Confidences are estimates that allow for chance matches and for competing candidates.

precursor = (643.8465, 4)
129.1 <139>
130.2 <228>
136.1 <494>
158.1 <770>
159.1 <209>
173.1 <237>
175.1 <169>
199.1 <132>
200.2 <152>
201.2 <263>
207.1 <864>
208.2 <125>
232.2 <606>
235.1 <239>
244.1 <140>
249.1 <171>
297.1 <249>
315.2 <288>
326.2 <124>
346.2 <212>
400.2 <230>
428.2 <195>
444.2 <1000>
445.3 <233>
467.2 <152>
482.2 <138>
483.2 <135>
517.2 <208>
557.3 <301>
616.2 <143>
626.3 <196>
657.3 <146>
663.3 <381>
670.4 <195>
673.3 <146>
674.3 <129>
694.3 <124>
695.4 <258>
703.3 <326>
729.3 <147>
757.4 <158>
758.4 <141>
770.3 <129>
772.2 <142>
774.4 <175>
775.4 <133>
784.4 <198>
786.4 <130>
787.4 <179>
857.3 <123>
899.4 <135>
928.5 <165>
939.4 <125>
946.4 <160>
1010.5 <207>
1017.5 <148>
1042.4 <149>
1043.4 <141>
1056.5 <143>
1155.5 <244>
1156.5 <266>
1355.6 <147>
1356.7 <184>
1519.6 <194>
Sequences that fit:
1) VTNLPSIGYTAGDKVEGLSLLPDGR (confidence 99%)
Precursor error: +1.0 ppm
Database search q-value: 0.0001
Measured neutral mass: 2571.357 Da
Order not shown by the fragments: V1-T2, P5-G12, D13-K14, E16-L18, P22-D23
Fragment ions: 175.1 y1; 232.2 y2; 444.2 y4; 557.3 y5; 670.4 y6; 757.4 y7; 1056.5 y10; 1155.5 y11; 467.2 y13^3; 201.2 b2; 315.2 b3; 428.2 b4; 297.1 b3-18; 928.5 b9-17; 899.4 b18-18^2; 173.1 a2; 400.2 a4; 158.1 y1-17 or b3^2; 136.1 Y immonium; 445.3 y4 M+1

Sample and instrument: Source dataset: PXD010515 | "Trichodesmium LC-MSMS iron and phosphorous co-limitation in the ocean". The specimen is from Trichodesmium erythraeum IMS101. Sample details: strain: IMS101. Protease for the digest: trypsin. Instrument | Orbitrap Fusion. Expect fragment mass errors of up to 0.5 m/z.